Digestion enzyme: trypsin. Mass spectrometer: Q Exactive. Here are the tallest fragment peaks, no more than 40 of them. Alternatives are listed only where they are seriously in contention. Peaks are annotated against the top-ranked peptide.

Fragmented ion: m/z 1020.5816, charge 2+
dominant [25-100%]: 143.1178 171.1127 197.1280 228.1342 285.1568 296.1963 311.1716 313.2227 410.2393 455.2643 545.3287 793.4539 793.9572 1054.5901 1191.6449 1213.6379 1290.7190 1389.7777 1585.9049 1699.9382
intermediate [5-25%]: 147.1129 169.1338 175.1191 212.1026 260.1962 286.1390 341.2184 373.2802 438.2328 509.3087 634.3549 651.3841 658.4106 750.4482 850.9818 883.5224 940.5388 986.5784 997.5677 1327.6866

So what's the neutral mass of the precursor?
2039.149 Da. Working: subtract the proton mass 1.00728 from the m/z, then multiply by 2.

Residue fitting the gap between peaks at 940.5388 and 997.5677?
The gap comes to 57.0289. The residue that fits is glycine (G), residue mass 57.0215.

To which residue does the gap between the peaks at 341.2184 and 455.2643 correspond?
Observed 114.0459, residue mass 114.0429, matched to asparagine (N).

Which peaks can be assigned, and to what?
1054.5901	y11
1191.6449	y12
1290.7190	y13
228.1342	b3
1585.9049	y16
410.2393	internal NPVV
313.2227	a4
143.1178	a2
545.3287	y5
793.9572	y16++ 13C
1389.7777	y14
171.1127	b2
793.4539	y16++
285.1568	internal GIN
197.1280	internal PV
455.2643	b5
1699.9382	y17
296.1963	internal PVV
311.1716	internal NPV
997.5677	y10
260.1962	y2
341.2184	b4
147.1129	y1
750.4482	b8
438.2328	b5-NH3
373.2802	y3
883.5224	y8
634.3549	b7-NH3
651.3841	b7
658.4106	y6
212.1026	internal NP
986.5784	b10
169.1338	internal PV-CO
940.5388	y9
286.1390	internal IGD

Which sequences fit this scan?
AVGINPVVVHGGGPQIGDLLK (99%)

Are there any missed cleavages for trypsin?
Zero missed sites.